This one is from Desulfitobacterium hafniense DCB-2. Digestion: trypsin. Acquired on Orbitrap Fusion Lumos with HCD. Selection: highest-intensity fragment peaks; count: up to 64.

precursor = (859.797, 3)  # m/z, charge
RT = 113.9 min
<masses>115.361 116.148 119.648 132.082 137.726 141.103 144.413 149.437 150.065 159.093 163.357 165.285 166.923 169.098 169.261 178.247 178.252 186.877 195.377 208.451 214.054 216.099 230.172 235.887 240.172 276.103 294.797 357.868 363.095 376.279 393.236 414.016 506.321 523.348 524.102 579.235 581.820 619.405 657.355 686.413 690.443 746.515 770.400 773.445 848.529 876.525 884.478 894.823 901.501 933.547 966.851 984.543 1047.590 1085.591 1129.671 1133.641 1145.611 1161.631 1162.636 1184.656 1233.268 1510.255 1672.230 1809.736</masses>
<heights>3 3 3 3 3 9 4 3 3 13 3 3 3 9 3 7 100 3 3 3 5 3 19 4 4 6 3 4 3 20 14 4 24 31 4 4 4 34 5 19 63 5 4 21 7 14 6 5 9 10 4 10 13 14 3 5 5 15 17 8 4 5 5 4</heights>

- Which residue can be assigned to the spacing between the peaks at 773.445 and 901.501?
  Observed 128.056, residue mass 128.059, matched to glutamine (Q).

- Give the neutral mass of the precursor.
  By the relation M = (m/z − 1.00728) × 3, M is 2576.369 Da.

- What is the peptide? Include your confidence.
  1) (+229.16)-YLLAWGNNPAVTM(+15.99)QSYFK(+229.16) 99%

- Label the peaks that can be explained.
  * 141.103 = int(PA-CO)
* 159.093 = immonium W
* 169.098 = int(PA)
* 216.099 = int(QS)
* 230.172 = cleaved tag
* 276.103 = int(M(+15.99)Q)
* 376.279 = y1
* 393.236 = b1
* 506.321 = b2
* 523.348 = y2
* 619.405 = b3
* 686.413 = y3
* 690.443 = b4
* 773.445 = y4
* 848.529 = a5
* 876.525 = b5
* 884.478 = y5-NH3
* 901.501 = y5
* 933.547 = b6
* 984.543 = y6-CH4SO
* 1047.590 = b7
* 1085.591 = y7-CH4SO
* 1133.641 = a8
* 1161.631 = b8
* 1162.636 = b8 isotope
* 1184.656 = y8-CH4SO

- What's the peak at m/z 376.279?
  The ion at m/z 376.279 is y1, corresponding to the last residue (K), charge 1+.